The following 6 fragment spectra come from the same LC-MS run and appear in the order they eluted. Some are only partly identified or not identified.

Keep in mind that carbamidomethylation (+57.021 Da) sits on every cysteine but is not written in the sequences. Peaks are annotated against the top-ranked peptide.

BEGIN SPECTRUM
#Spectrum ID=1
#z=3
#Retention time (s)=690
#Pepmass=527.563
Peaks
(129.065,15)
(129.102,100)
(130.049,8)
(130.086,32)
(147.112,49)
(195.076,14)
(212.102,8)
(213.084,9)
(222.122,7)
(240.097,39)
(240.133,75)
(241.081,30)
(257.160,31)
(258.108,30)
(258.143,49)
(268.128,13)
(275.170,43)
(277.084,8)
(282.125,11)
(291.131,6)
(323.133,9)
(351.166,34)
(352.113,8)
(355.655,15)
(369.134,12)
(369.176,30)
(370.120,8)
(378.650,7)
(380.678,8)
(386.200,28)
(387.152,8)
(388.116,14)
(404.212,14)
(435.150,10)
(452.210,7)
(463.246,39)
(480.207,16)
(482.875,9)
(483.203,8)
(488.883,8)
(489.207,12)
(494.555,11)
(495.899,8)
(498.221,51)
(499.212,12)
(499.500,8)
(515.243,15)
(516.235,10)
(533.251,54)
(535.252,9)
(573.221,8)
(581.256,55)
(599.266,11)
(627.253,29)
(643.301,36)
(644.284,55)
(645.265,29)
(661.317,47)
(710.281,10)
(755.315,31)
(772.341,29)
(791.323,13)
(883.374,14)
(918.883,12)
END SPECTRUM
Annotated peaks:
- y1 +K, 147.112
- y2 +Q, 275.170
- y3 +E, 404.212
- y4 +E, 533.251
- y5 +Q, 661.317
- b2 +EK, 258.143
- b4 +EE, 516.235
- y1-H2O, 129.102
- y1-NH3, 130.086
- y2-H2O, 257.160
- y3-H2O, 386.200
- y4-H2O, 515.243
- y5-H2O, 643.301
- y5-NH3, 644.284
- y6-NH3, 772.341
- b2-H2O, 240.133
- b3-H2O, 369.176
- b4-H2O, 498.221
- b5-CH4SO, 599.266
- b5-H2O^2+, 323.133
- int(EQ-H2O), 240.097
- int(EQ), 258.108
- int(EM[Oxidation]), 277.084
Possible peptides:
  EKEEM[Oxidation]EQQEEQK [0.98]
Mods: oxidation on M5 | Matched intensity: 59% | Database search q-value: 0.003 | Observed mass: 1579.667 Da | Stretches of unproven order: E1-K2, M5-Q7

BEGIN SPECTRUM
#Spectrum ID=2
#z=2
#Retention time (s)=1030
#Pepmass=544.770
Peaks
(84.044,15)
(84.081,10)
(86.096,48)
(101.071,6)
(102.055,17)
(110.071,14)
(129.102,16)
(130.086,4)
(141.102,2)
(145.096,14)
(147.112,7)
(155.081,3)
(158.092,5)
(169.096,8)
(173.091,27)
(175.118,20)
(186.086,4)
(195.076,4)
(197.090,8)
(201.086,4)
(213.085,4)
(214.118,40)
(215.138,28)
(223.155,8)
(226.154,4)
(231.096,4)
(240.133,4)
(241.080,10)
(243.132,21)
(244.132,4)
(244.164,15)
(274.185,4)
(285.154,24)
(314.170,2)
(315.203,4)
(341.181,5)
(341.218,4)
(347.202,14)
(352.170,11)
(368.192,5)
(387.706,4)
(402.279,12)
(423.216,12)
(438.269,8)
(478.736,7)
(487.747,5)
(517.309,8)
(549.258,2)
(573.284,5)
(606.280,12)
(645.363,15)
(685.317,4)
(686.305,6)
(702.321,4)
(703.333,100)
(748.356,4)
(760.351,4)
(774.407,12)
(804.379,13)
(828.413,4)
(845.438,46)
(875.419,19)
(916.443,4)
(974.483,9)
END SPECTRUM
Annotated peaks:
- y1 +K, 147.112
- y6, 748.356
- y7^2+ +P, 423.216
- y8 +A, 916.443
- b2 +TA, 173.091
- b3 +A, 244.132
- b4 +P, 341.181
- y1-H2O, 129.102
- y1-NH3, 130.086
- b2-H2O, 155.081
- a2, 145.096
- imm E-H2O, 84.044
- imm K-NH3, 84.081
- imm E, 102.055
- imm H, 110.071
Possible peptides:
  TAAPEHTSFK [0.70]
  NVDKNDVER [0.05]
Observed mass: 1087.525 Da

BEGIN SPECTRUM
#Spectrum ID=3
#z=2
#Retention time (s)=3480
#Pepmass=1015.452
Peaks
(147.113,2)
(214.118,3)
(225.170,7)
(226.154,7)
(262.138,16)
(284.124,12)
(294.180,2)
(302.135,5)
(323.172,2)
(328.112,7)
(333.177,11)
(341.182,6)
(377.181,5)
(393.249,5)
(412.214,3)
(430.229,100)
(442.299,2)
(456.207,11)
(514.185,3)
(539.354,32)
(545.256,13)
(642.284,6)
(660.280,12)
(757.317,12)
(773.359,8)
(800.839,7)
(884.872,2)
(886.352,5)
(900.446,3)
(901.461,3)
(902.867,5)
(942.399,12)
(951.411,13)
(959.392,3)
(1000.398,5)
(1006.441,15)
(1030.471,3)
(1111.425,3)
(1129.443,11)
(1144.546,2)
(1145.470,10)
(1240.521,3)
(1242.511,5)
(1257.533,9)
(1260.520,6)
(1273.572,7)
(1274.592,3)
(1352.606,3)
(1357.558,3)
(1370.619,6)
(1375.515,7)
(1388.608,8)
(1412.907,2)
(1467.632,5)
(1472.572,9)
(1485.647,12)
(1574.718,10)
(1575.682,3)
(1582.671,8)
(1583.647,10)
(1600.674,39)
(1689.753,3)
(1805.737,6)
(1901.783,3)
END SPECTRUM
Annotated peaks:
- y1 +K, 147.113
- y2 +D, 262.138
- y3 +A, 333.177
- y4 +P, 430.229
- y5 +D, 545.256
- y6 +D, 660.280
- y7 +I, 773.359
- y8 +K, 901.461
- y10 +NE, 1144.546
- y11 +E, 1273.572
- y12 +D, 1388.608
- y15^2+ +DDW, 902.867
- y16 +P, 1901.783
- y16^2+, 951.411
- b2 +KP, 226.154
- b3 +D, 341.182
- b4 +D, 456.207
- b5 +W, 642.284
- b6 +D, 757.317
- b7 +E, 886.352
- b8 +N, 1000.398
- b9 +E, 1129.443
- b10 +K, 1257.533
- b11 +I, 1370.619
- b12 +D, 1485.647
- b13 +D, 1600.674
- b13^2+, 800.839
- b15^2+ +PA, 884.872
- b16^2+ +D, 942.399
- y4-H2O, 412.214
- b3-H2O, 323.172
- b9-H2O, 1111.425
- b10-NH3, 1240.521
- b11-H2O, 1352.606
- b12-H2O, 1467.632
- b13-H2O, 1582.671
- b13-NH3, 1583.647
- parent-H2O^2+, 1006.441
- int(DPA), 284.124
- int(PDD), 328.112
Possible peptides:
  KPDDWDENEKIDDPADK [0.99]
Mods: none | Matched intensity: 75% | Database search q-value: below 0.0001 | Observed mass: 2028.889 Da | Stretches of unproven order: none

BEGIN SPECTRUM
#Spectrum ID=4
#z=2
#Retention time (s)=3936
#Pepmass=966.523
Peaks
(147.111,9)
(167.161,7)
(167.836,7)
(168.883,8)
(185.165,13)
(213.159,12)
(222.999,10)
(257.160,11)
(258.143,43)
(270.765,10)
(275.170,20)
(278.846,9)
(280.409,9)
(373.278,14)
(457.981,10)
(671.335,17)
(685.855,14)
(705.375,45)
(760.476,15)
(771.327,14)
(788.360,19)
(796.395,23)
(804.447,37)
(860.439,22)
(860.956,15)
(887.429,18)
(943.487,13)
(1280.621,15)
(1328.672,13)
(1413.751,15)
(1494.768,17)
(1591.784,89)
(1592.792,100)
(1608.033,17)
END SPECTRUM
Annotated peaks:
- y1 +K, 147.111
- y2 +Q, 275.170
- y6, 705.375
- y7 +V, 804.447
- y14, 1591.784
- y14^2+, 796.395
- y15^2+ +K, 860.439
- b2 +LV, 213.159
- y2-H2O, 257.160
- y2-NH3, 258.143
- a2, 185.165
- y14 isotope, 1592.792
Possible peptides:
  LVKPGNENYLVTESIQK [0.90]
Mods: none | Matched intensity: 60% | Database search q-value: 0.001 | Observed mass: 1931.031 Da | Stretches of unproven order: L1-V2, P4-L10, T12-I15

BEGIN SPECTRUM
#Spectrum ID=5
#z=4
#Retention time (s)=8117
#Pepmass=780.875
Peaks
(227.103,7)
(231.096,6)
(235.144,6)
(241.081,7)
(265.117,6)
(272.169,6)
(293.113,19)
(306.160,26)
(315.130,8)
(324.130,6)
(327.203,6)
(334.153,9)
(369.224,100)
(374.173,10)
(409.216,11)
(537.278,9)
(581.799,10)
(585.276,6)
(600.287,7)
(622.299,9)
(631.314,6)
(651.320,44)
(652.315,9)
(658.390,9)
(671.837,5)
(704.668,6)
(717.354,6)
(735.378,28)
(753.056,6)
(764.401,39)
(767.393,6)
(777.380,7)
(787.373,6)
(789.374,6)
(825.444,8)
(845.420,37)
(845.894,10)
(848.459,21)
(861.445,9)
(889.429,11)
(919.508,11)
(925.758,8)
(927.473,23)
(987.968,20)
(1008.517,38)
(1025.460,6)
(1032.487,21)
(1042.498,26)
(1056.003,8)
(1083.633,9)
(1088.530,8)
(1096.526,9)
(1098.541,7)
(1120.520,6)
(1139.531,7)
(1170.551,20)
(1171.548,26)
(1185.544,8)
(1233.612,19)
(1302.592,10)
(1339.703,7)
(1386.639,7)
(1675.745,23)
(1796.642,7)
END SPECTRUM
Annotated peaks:
- y3 +FSR, 409.216
- y4 +Q, 537.278
- y5 +N, 651.320
- y6 +L, 764.401
- y7 +Y, 927.473
- y8 +D, 1042.498
- y9 +E, 1171.548
- y10 +M, 1302.592
- y13 +PEF, 1675.745
- y17^2+, 1056.003
- b2 +ET, 231.096
- y8-NH3, 1025.460
- y18-H2O^2+, 1120.520
- b6-H2O, 717.354
- b7-H2O, 845.420
- b19-NH3^2+, 1170.551
- int(PEF), 374.173
Possible peptides:
  ETVYEIQFHAVKPEFMEDYLNQFSR [0.90]
Mods: none | Matched intensity: 35% | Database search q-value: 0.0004 | Observed mass: 3119.471 Da | Stretches of unproven order: E1-T2, V3-F8, H9-K12, P13-F15, F23-R25

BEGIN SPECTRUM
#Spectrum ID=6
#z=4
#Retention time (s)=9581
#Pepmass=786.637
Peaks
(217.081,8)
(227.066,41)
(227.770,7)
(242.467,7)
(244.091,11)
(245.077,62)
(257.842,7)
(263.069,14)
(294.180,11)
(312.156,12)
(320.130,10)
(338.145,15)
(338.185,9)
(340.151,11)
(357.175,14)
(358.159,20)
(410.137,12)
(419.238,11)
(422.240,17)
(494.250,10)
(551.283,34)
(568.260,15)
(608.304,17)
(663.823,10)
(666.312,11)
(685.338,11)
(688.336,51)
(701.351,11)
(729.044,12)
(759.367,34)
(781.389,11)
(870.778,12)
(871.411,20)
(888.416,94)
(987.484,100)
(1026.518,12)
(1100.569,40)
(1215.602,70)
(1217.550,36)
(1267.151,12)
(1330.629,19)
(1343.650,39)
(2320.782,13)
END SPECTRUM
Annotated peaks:
- y2 +FK, 294.180
- y3 +Q, 422.240
- y4 +E, 551.283
- y5 +H, 688.336
- y6 +A, 759.367
- y7 +E, 888.416
- y8 +V, 987.484
- y8^2+, 494.250
- y9 +L, 1100.569
- y10 +D, 1215.602
- y10^2+, 608.304
- y11 +Q, 1343.650
- y17^2+, 1026.518
- b2 +ED, 245.077
- b3 +L, 358.159
- y11-NH3^2+, 663.823
- b2-H2O, 227.066
- b3-H2O, 340.151
- b5-H2O, 568.260
- a2, 217.081
- int(QD), 244.091
- int(DM[Oxidation]), 263.069
- int(EAH), 338.145
- int(IQD), 357.175
- int(DM[Oxidation]F), 410.137
Possible peptides:
  EDLLDM[Oxidation]FIVHSIEEIQDLVEAHEQFK [0.99]
Mods: oxidation on M6 | Matched intensity: 77% | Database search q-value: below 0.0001 | Observed mass: 3142.519 Da | Stretches of unproven order: E1-D2, L4-V9, H10-I15, F25-K26

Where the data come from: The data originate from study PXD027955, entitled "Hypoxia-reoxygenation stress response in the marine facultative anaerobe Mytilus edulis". Sample source (organism): Mytilus edulis. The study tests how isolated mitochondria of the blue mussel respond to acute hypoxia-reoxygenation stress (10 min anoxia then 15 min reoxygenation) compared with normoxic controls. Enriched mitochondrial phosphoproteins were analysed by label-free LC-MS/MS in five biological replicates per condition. Conditions of this sample: material: digestive gland mitochondria; extract: phosphoprotein enrichment; treatment: normoxic control. The digestion used trypsin. Instrument for these spectra: Q Exactive.